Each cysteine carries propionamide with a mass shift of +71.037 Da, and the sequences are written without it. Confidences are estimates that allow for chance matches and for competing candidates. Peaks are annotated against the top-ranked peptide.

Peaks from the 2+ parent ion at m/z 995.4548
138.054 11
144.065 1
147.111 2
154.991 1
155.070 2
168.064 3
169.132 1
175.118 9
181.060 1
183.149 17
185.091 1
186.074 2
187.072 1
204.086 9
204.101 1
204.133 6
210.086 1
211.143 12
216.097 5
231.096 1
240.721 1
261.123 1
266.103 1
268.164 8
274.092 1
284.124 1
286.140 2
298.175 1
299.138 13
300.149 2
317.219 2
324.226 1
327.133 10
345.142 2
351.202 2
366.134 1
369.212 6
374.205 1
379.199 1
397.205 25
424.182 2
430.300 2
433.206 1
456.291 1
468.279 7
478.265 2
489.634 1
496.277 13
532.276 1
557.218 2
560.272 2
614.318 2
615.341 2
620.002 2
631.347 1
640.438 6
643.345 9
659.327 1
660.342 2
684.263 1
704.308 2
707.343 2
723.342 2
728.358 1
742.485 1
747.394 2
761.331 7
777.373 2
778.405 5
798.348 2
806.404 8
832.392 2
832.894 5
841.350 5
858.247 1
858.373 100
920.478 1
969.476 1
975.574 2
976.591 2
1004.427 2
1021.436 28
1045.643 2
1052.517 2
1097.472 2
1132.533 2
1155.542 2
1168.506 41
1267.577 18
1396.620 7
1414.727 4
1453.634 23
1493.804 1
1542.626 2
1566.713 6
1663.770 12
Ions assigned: 175.12 y1, 183.15 int. PL-CO, 187.07 int. GE, 211.14 int. PL, 261.12 int. YP, 268.16 int. PLG, 284.12 int. GPE, 286.14 int. GEV, 299.14 a2, 327.13 b2, 374.21 int. YPL, 397.21 int. PLGE, 424.18 b3, 433.21 int. GEVF, 496.28 int. PLGEV, 643.35 int. PLGEVF, 684.26 int. PGPECE, 704.31 y5, 723.34 b6, 761.33 y6, 832.39 y14 2+, 832.89 y14 2+ isotope, 841.35 y7-NH3, 858.37 y7, 969.48 b8, 1004.43 y8-NH3, 1021.44 y8, 1132.53 b9, 1168.51 y9, 1267.58 y10, 1396.62 y11, 1453.63 y12, 1566.71 y13, 1663.77 y14
Top candidate: YYPLGEVFYPGPECER
P(correct): 99%
Lower-ranked matches: none close
PTMs: only the fixed ones
Formula: C93H128N20O27S
Mass error: -1.4 ppm
Share of listed intensity explained: 72%
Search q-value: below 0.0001
Neutral mass: 1988.895 Da
Residues whose order the peaks leave open: P12-E15

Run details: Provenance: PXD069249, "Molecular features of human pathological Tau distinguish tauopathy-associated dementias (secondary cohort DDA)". Material from Homo sapiens was analysed. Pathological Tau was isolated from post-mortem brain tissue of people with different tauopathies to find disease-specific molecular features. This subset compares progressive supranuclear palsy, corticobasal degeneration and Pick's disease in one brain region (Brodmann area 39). Sample details: material: brain tissue, Brodmann area 39; extract: sarkosyl-insoluble fraction; clinical group: progressive supranuclear palsy. The proteins had been digested by trypsin. Spectra were acquired by HCD fragmentation; the instrument was Q Exactive HF.